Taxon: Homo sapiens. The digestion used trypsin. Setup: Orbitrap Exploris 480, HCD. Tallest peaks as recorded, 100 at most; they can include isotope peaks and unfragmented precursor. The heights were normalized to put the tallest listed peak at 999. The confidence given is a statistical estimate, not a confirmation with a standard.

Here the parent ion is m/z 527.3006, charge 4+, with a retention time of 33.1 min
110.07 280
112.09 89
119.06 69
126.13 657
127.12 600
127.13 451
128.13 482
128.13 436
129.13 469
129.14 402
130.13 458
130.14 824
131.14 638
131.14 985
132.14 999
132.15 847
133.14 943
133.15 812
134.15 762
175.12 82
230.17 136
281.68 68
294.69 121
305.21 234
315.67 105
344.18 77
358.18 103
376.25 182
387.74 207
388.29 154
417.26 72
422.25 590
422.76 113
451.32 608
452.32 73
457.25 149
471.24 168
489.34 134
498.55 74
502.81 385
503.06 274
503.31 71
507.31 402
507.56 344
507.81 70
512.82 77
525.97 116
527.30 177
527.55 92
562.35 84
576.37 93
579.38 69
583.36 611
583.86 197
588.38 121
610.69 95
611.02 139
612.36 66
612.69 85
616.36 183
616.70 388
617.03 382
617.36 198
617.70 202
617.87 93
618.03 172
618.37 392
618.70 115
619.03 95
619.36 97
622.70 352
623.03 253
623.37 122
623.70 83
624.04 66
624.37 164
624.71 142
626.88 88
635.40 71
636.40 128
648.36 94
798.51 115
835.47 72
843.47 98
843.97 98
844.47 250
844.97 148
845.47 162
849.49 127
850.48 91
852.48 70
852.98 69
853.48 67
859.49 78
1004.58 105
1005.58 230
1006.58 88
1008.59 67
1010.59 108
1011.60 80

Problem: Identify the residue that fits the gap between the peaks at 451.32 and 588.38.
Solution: A gap of 137.06 fits histidine (H), residue mass 137.06.

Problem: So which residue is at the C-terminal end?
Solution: K (lysine).

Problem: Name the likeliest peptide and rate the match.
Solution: [TMTpro]-AIERS[Phospho]PGGRPIHK[TMTpro] 99%

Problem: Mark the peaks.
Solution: Imm-H 110.07 | Imm-R-NH3 112.09 | reporter 126.13 | reporter 127.12 | reporter 127.13 | reporter 128.13 | reporter 128.13 | reporter 129.13 | reporter 129.14 | reporter 130.13 | reporter 130.14 | reporter 131.14 | reporter 131.14 | reporter 132.14 | reporter 132.15 | reporter 133.14 | reporter 133.15 | reporter 134.15 | y2++ 294.69 | whole tag 305.21 | b1 376.25 | b4++ 387.74 | b5-H3PO4++ 422.25 | b5-H3PO4++ M+1 422.76 | y1 451.32 | y1 M+1 452.32 | b5++ 471.24 | b2 489.34 | precursor-H3PO4++++ 502.81 | precursor-H3PO4++++ M+1 503.06 | precursor-H3PO4++++ M+2 503.31 | precursor++++ 527.30 | precursor++++ M+1 527.55 | y8++ 583.36 | y8++ M+1 583.86 | y2 588.38 | y9-H3PO4++ 617.87 | y4 798.51